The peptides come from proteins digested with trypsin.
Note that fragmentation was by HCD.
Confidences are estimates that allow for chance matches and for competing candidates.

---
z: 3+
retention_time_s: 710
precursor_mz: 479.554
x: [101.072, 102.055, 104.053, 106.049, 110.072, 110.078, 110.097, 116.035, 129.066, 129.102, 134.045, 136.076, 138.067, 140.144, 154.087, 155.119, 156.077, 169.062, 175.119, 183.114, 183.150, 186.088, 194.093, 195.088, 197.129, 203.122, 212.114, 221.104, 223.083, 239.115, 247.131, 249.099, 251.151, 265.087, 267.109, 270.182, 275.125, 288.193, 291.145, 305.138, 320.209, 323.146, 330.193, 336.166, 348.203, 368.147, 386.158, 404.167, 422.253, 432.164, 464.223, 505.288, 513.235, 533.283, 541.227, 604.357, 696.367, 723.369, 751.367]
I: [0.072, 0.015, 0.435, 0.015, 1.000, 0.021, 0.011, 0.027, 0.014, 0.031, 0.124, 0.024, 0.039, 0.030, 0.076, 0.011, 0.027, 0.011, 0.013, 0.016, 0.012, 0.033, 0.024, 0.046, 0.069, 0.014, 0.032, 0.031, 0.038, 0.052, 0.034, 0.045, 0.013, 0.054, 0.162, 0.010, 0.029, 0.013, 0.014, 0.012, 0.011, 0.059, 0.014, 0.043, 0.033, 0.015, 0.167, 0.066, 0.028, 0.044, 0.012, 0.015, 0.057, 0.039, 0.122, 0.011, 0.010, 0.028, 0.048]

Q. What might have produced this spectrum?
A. HEHHPLHGQVMD
Conf.: secure

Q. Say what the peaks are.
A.
y1 134.045
y2 265.087
b2 267.109
b3 404.167
b4 541.227
b6 751.367
y1-H2O 116.035
b2-H2O 249.099
b3-H2O 386.158
b8-H2O++ 464.223
a2 239.115
a4 513.235
a6 723.369
GQ internal 186.088
HG internal 195.088
HH-CO internal 247.131
LH internal 251.151
HH internal 275.125
HGQ internal 323.146
HPL internal 348.203
PLHGQ internal 533.283
Imm-Q 101.072
Imm-E 102.055
Imm-M 104.053
Imm-H 110.072

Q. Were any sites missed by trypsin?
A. It has none.

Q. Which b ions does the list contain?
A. b2, b3, b4 and b6.

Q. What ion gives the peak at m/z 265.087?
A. m/z 265.087 = y2; the last 2 residues (MD), charge 1+.